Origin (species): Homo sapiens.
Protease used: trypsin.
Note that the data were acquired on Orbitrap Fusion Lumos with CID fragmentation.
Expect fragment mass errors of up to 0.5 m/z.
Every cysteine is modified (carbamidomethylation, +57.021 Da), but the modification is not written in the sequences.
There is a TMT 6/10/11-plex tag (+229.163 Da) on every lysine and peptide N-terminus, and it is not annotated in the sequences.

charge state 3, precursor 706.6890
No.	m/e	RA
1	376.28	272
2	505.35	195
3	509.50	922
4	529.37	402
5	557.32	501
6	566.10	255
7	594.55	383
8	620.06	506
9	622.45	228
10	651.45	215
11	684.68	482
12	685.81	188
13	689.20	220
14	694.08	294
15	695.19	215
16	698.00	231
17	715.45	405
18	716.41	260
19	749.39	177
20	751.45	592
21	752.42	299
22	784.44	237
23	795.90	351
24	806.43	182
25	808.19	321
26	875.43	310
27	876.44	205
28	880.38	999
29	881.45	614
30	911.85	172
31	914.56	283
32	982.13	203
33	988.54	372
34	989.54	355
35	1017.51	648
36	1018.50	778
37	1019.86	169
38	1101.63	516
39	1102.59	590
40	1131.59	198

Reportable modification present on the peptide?
Negative.

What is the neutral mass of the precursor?
By the relation M = (m/z − 1.00728) × 3, M is 2117.045 Da.

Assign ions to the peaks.
y6 = 751.45; y6 2+ = 376.28; y7 +E = 880.38; y8 +H = 1017.51; y8 2+ = 509.50; y9 2+ +L = 566.10; b3 +AID = 529.37; b5 +AD = 715.45; b6 +C = 875.43; b7 +L = 988.54; b8 +L = 1101.63; b9 2+ +H = 620.06; b10 2+ +E = 684.68; y5 or y10 2+ = 622.45; y6 iso1 = 752.42; b6 iso1 = 876.44; y7 iso1 = 881.45

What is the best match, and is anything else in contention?
AIDADCLLHEENFSVR (99%)

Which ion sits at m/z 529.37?
Peak at m/z 529.37, assigned b3: the first 3 residues (AID), charge 1+.